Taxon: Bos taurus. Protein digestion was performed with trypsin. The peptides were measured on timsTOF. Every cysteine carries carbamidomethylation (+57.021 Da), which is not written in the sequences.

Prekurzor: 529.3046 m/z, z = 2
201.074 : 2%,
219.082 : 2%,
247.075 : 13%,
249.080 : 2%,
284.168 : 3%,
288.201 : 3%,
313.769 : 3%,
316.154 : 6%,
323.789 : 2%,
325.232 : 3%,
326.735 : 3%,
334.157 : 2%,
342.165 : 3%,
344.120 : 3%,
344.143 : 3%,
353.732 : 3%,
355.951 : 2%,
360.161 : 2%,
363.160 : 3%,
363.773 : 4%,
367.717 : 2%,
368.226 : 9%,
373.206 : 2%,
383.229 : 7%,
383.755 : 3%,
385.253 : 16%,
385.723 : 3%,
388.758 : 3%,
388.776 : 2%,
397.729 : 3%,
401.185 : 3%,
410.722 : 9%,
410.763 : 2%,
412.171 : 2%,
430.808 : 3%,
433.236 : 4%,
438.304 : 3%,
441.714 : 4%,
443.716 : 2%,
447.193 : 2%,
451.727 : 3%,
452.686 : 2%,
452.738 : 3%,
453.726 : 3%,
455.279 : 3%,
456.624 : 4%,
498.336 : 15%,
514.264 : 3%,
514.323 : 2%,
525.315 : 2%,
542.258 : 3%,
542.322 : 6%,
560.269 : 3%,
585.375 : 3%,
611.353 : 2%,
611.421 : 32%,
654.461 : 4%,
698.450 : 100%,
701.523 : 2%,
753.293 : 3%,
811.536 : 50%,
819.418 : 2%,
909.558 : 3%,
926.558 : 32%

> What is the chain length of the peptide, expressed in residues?
Peptide length = 9 residues.

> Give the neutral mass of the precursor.
The m/z less the proton mass (1.00728), all multiplied by 2, is 1056.595 Da.

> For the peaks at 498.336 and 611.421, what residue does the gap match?
Delta = 113.085; match: leucine or isoleucine (L/I) (residue mass 113.084).

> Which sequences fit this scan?
MDLSLLPLR [99%]

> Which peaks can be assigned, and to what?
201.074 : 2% ?,
219.082 : 2% a2,
247.075 : 13% b2,
249.080 : 2% ?,
284.168 : 3% ?,
288.201 : 3% y2,
313.769 : 3% ?,
316.154 : 6% ?,
323.789 : 2% ?,
325.232 : 3% ?,
326.735 : 3% ?,
334.157 : 2% ?,
342.165 : 3% ?,
344.120 : 3% ?,
344.143 : 3% ?,
353.732 : 3% ?,
355.951 : 2% ?,
360.161 : 2% b3,
363.160 : 3% ?,
363.773 : 4% ?,
367.717 : 2% ?,
368.226 : 9% y3-NH3,
373.206 : 2% ?,
383.229 : 7% ?,
383.755 : 3% ?,
385.253 : 16% y3,
385.723 : 3% ?,
388.758 : 3% ?,
388.776 : 2% ?,
397.729 : 3% ?,
401.185 : 3% ?,
410.722 : 9% ?,
410.763 : 2% ?,
412.171 : 2% ?,
430.808 : 3% ?,
433.236 : 4% ?,
438.304 : 3% ?,
441.714 : 4% ?,
443.716 : 2% ?,
447.193 : 2% b4,
451.727 : 3% ?,
452.686 : 2% ?,
452.738 : 3% ?,
453.726 : 3% ?,
455.279 : 3% ?,
456.624 : 4% ?,
498.336 : 15% y4,
514.264 : 3% ?,
514.323 : 2% ?,
525.315 : 2% ?,
542.258 : 3% b5-H2O,
542.322 : 6% ?,
560.269 : 3% b5,
585.375 : 3% ?,
611.353 : 2% ?,
611.421 : 32% y5,
654.461 : 4% ?,
698.450 : 100% y6,
701.523 : 2% ?,
753.293 : 3% ?,
811.536 : 50% y7,
819.418 : 2% ?,
909.558 : 3% ?,
926.558 : 32% y8

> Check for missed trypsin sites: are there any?
Missed sites: 0.

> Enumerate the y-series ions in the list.
y2, y3, y4, y5, y6, y7 and y8.